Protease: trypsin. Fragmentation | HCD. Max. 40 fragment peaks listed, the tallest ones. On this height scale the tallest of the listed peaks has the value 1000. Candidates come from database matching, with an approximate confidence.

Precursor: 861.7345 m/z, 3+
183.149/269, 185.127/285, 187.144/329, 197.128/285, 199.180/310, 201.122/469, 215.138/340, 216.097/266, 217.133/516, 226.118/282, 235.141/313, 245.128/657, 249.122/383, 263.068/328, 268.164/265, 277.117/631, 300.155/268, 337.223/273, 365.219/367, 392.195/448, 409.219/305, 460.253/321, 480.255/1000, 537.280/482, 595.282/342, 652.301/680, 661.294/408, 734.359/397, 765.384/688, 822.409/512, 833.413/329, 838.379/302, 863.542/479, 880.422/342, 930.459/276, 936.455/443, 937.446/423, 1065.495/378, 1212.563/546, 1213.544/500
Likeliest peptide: IADM[Oxidation]FPFFEGTVFENGID[Carbamidomethyl]AAYR, fair, 70%; alternatively something unlisted, speculative, 30%
Observed mass: 2582.182 Da
Identified fragments: y4 480.255, y6 765.384, y5 652.301, y10 1212.563, y7 822.409, y3-NH3 392.195, y8 936.455, y9 1065.495, y3 409.219, b7 838.379, b2 185.127, b3 300.155